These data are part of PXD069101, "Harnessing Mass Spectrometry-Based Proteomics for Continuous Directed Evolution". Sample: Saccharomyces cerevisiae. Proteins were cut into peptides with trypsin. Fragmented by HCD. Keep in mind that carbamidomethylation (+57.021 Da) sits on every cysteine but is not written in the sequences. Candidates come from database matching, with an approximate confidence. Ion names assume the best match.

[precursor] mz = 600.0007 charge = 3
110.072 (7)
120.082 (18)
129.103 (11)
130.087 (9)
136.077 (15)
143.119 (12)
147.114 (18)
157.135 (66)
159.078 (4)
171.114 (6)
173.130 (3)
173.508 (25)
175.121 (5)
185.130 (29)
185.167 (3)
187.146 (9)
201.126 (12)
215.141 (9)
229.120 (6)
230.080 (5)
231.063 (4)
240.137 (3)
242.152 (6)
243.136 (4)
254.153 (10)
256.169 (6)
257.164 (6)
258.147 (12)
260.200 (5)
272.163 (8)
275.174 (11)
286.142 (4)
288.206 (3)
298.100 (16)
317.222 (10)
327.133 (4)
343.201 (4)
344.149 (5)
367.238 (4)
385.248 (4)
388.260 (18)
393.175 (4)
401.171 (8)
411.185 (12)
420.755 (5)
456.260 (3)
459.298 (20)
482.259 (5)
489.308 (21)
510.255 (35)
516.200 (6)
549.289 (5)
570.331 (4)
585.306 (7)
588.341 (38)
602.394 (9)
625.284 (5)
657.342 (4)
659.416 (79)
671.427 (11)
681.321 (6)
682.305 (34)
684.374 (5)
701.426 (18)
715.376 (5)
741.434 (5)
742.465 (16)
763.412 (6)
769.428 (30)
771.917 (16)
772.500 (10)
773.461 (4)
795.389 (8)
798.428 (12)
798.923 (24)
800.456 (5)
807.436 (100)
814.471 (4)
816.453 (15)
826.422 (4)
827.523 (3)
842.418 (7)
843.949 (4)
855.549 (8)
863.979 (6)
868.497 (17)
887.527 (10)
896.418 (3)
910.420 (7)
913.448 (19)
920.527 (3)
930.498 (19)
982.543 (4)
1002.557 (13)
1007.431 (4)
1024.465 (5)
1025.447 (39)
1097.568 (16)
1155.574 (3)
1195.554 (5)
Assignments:
129.103 y1-H2O
130.087 y1-NH3
143.119 int(GI-CO)
147.114 y1
157.135 a2
171.114 int(GI)
185.130 b2
201.126 int(EV-CO)
215.141 int(LE-CO)
229.120 int(EV)
230.080 int(ND)
242.152 int(AGI)
243.136 int(LE)
256.169 b3
260.200 y2
317.222 y3
344.149 int(DEV)
388.260 y4
456.260 int(ALRD)
459.298 y5
549.289 b10²⁺
570.331 y6-H2O
588.341 y6
701.426 y7
715.376 y13²⁺
741.434 a7
769.428 b7
771.917 y14²⁺
798.923 y15-NH3²⁺
807.436 y15²⁺
816.453 y8
863.979 y16²⁺
868.497 b8
930.498 y9
982.543 b9
1097.568 b10
Best candidate: ALALRDEVNDLEAAGIK
P(correct): 0.99
Modified residues: none
Elemental formula: C77H132N22O27
Bond coverage: 14 of 16
Protein: 5-methyltetrahydropteroyltriglutamate--homocysteine methyltransferase (MET6, P05694)
Position in protein: 591-607
Protein's organism: Saccharomyces cerevisiae